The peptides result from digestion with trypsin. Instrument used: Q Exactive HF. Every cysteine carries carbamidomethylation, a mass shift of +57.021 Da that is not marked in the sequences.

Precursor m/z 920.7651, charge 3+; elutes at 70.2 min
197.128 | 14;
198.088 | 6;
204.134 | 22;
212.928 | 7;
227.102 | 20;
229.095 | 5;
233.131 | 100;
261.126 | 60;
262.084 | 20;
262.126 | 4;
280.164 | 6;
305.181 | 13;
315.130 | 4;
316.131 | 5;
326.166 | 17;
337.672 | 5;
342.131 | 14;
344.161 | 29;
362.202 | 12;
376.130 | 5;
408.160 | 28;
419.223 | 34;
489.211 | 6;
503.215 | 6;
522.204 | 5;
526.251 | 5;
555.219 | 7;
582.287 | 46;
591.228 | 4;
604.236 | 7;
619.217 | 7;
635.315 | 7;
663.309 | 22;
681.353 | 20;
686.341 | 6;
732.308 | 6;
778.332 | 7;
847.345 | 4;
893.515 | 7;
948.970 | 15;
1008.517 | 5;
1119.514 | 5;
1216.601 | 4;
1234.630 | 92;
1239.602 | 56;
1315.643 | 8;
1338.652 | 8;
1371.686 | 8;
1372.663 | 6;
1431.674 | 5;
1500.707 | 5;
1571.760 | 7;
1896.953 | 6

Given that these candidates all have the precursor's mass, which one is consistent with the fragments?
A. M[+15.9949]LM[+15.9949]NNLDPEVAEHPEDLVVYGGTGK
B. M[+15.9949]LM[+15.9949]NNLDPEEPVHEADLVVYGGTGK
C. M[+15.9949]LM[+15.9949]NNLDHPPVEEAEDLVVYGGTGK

The answer is M[+15.9949]LM[+15.9949]NNLDPEVAEHPEDLVVYGGTGK, option A.

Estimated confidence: firm, 99%
Annotation: y2 +GK at 204.134, y3 +T at 305.181, y4 +G at 362.202, y5 +G at 419.223, y6 +Y at 582.287, y7 +V at 681.353, y9 +LV at 893.515, y12 +PED at 1234.630, y13 +H at 1371.686, y13++ at 686.341, y15 +AE at 1571.760, y18++ +PEV at 948.970, b2 +M[+15.9949]L at 261.126, b3 +M[+15.9949] at 408.160, b4 +N at 522.204, y12-H2O at 1216.601, b2-CH4SO at 197.128, b3-CH4SO at 344.161, b5-NH3 at 619.217, b6-NH3 at 732.308, a2 at 233.131, internal PE at 227.102, internal M[+15.9949]N at 262.084, internal DPE at 342.131, internal LM[+15.9949]NN at 489.211, internal PEVAE at 526.251, internal PEVAEH at 663.309